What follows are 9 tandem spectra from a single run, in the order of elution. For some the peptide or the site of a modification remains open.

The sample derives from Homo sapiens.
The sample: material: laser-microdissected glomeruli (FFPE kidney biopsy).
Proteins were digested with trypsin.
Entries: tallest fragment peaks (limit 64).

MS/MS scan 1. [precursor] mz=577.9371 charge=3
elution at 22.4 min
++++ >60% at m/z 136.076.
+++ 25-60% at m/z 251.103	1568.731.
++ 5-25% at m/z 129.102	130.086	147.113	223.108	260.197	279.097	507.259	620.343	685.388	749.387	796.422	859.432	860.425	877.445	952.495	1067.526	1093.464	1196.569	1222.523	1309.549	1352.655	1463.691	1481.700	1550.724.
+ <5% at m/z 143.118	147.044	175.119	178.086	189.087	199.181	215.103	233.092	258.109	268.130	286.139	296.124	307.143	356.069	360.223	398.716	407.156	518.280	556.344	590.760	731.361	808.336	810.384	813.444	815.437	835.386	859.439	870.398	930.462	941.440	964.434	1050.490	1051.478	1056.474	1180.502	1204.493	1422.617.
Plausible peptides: {"YSEKEDK(+42.01)YEEEIK": "55%", "YSEK(+42.01)EDKYEEEIK": "30%"}
Fragment assignments, taking the likeliest candidate:
y1	147.113
y2	260.197
y4	518.280
y6	810.384
y10	1352.655
y11	1481.700
y12	1568.731
b2	251.103
y1-H2O	129.102
y1-NH3	130.086
y11-H2O	1463.691
y12-H2O	1550.724
b2-H2O	233.092
a2	223.108
DK(+42.01) internal	286.139
Y immonium	136.076
K(ac) immonium	143.118

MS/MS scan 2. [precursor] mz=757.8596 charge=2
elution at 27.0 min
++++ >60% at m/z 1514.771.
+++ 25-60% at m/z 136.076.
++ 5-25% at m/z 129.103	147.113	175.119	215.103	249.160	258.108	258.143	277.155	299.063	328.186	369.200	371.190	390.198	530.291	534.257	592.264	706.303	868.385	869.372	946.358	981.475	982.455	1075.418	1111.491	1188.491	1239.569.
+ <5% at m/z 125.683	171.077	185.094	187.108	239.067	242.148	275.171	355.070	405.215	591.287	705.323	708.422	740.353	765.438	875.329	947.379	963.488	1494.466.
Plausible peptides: {"YLQEIYNSNN(+0.98)QK": "80%", "YLQEIYNSNNQ(+0.98)K": "10%", "YLQEIYN(+0.98)SNNQK": "5%"}
Fragment assignments, taking the likeliest candidate:
y1	147.113
y2	275.171
y3	390.198
y6	705.323
y7	868.385
y8	981.475
b2	277.155
b3	405.215
b4	534.257
y1-H2O	129.103
y2-NH3	258.143
a2	249.160
LQE internal	371.190
Y immonium	136.076

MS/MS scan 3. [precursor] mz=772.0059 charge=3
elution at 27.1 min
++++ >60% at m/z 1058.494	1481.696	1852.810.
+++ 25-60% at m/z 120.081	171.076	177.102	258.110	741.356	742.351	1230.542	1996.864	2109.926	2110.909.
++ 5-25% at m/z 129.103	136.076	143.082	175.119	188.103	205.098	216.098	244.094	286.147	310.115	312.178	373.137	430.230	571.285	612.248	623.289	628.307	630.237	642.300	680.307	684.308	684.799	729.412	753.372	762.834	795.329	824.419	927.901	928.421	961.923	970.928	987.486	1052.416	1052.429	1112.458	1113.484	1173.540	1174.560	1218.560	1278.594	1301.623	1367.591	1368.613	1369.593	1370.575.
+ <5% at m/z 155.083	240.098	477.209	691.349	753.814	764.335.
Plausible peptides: {"GFP(+15.99)GSP(+15.99)GSDIHGDP(+15.99)GFP(+15.99)GPP(+15.99)GER": "70%", "GFP(+15.99)GSP(+15.99)GSDIHGDP(+15.99)GFP(+15.99)GP(+15.99)PGER": "5%"}
Fragment assignments, taking the likeliest candidate:
y1	175.119
y5	571.285
y5++	286.147
y6	628.307
y7	741.356
y10	1058.494
y12	1230.542
y13	1367.591
y13++	684.308
y18	1852.810
y20	1996.864
y21	2109.926
b2	205.098
y9-NH3	928.421
y19-NH3++	961.923
a2	177.102
P(+15.99)G-CO internal	143.082
GP internal	155.083
P(+15.99)G internal	171.076
P(+15.99)GS-H2O internal	240.098
P(+15.99)GS internal	258.110
HGD internal	310.115
P(+15.99)GSD internal	373.137
F immonium	120.081

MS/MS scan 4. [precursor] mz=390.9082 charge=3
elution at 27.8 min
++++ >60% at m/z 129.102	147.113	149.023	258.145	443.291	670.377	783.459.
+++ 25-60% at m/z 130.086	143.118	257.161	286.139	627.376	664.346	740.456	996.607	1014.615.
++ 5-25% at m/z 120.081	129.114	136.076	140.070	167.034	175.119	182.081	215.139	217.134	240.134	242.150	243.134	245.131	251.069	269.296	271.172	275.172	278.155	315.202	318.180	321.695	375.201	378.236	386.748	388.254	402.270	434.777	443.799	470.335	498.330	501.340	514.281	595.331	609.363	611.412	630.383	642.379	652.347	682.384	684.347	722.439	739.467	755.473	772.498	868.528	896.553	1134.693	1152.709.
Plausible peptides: {"K(+42.01)ELKELIQK": "45%", "KELK(+42.01)ELIQK": "40%"}
Fragment assignments, taking the likeliest candidate:
y1	147.113
y2	275.172
y3	388.254
y4	501.340
y5	630.383
b4++	271.172
b5	670.377
b6	783.459
b7	896.553
y1-H2O	129.102
y1-NH3	130.086
y2-H2O	257.161
y2-NH3	258.145
a1	143.118
a5	642.379

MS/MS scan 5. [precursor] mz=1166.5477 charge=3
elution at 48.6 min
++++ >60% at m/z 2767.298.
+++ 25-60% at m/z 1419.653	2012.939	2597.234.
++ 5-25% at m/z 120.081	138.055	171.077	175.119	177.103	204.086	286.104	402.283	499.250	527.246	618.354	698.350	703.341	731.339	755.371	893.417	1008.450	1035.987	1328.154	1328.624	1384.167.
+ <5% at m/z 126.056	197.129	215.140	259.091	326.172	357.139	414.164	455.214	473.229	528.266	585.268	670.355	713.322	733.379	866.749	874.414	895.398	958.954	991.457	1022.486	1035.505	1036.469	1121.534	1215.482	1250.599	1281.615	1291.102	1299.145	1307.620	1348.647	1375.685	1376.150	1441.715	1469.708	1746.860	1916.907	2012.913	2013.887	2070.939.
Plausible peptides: {"GFP(+15.99)GDAGLP(+15.99)GPP(+15.99)GFLGPP(+15.99)GPAGTP(+15.99)GQIDC(+57.02)DTDVKR": "30%"}
Fragment assignments:
y1	175.119
y3	402.283
y5	618.354
y6	733.379
y7	893.417
y8	1008.450
y9	1121.534
y12	1419.653
y19	2012.939
y24++	1250.599
y25	2597.234
y27	2767.298
y27++	1384.167
b8	731.339
b8-H2O	713.322
a2	177.103
a8	703.341
P(+15.99)G internal	171.077
P(+15.99)GD internal	286.104
P(+15.99)GDA internal	357.139
P(+15.99)GDAG internal	414.164
P(+15.99)GQID internal	527.246
P(+15.99)GPP(+15.99)GF internal	585.268
F immonium	120.081

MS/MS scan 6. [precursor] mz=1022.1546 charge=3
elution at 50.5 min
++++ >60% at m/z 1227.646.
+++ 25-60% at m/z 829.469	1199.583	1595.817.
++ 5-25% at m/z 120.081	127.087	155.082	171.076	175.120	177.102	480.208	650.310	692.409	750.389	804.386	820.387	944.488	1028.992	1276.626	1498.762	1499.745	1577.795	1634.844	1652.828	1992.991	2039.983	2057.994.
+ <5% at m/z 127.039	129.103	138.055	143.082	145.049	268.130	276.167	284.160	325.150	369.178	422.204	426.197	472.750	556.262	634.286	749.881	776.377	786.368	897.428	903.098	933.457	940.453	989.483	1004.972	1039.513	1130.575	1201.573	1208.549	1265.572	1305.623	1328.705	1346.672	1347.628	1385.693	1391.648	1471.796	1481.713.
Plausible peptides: {"GFP(+15.99)GPPGPDGLP(+15.99)GSM(+15.99)GPP(+15.99)GTPSVDHGFLVTR": "20%", "GFPGPP(+15.99)GPDGLP(+15.99)GSM(+15.99)GPP(+15.99)GTPSVDHGFLVTR": "20%"}
Fragment assignments, taking the likeliest candidate:
y1	175.120
y2	276.167
y6	692.409
y7	829.469
y8	944.488
y8++	472.750
y10	1130.575
y11	1227.646
y12	1328.705
y13	1385.693
y14	1498.762
y14++	749.881
y15	1595.817
y16	1652.828
y20++	1028.992
b14	1265.572
y14-NH3	1481.713
y15-H2O	1577.795
y16-H2O	1634.844
y20-NH3	2039.983
a2	177.102
GP-CO internal	127.087
P(+15.99)G-CO internal	143.082
GP internal	155.082
P(+15.99)G internal	171.076
P(+15.99)GP internal	268.130
GLP(+15.99) internal	284.160
GPP(+15.99)G internal	325.150
PP(+15.99)GT internal	369.178
P(+15.99)GPPG internal	422.204
F immonium	120.081
y14++ 13C	750.389

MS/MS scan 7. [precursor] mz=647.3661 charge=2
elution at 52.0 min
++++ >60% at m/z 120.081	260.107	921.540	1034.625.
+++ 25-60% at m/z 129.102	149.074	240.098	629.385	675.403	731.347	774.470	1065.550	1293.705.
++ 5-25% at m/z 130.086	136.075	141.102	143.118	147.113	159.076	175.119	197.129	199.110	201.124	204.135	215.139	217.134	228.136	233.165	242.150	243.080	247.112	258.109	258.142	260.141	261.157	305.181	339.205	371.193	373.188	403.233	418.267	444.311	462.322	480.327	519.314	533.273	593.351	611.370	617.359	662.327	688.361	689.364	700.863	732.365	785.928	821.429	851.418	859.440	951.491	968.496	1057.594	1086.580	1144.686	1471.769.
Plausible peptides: {"MQIFVK(+27.99)TLTGK": "90%"}
Modified residues: formylation on K6; Elemental formula: C59H100N14O16S; Explained intensity: 48%
Fragment assignments:
y1	147.113
y2	204.135
y3	305.181
y4	418.267
y5	519.314
y6	675.403
y7	774.470
y8	921.540
y9	1034.625
b2	260.107
b3	373.188
y1-H2O	129.102
y1-NH3	130.086
b2-NH3	243.080
b7-NH3	859.440
TG internal	159.076
TL-H2O internal	197.129
TL internal	215.139
IF-CO internal	233.165
QI internal	242.150
IF internal	261.157
FVK(+27.99) internal	403.233
F immonium	120.081

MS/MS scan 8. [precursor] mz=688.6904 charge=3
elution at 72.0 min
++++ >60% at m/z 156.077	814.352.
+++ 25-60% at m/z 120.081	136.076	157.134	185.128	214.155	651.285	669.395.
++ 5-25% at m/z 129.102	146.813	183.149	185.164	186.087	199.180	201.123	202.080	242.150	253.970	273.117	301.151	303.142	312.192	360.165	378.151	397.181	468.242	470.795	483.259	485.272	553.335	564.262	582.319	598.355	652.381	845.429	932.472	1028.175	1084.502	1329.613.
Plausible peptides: {"LALSNVAPLTGNVYSGFGFH": "99%"}
Modified residues: none; Elemental formula: C96H142N24O27; Explained intensity: 66%; Peptide ends: one end was not made by the enzyme
Fragment assignments:
y1	156.077
y2	303.142
y3	360.165
y5	564.262
y6	651.285
y7	814.352
y10	1084.502
b2	185.128
b6	598.355
b7	669.395
a2	157.134
LS internal	201.123
SN internal	202.080
TGN internal	273.117
SNV internal	301.151
PLT internal	312.192
PLTGN internal	483.259
F immonium	120.081
Y immonium	136.076

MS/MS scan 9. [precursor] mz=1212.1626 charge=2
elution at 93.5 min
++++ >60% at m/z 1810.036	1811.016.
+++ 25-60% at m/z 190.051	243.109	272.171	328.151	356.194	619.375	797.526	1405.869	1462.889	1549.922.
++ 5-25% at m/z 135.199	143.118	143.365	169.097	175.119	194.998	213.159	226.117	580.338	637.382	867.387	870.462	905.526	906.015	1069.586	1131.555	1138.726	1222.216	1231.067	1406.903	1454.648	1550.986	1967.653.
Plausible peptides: {"SAQPETPYSGPGLLIDSLVLLPR": "90%"}
Modified residues: none; Elemental formula: C110H179N27O34; Explained intensity: 42%; Peptide ends: one end was not made by the enzyme
Fragment assignments:
y1	175.119
y2	272.171
y7	797.526
y10	1138.726
y13	1405.869
y14	1462.889
y15	1549.922
y17	1810.036
y17++	905.526
PET internal	328.151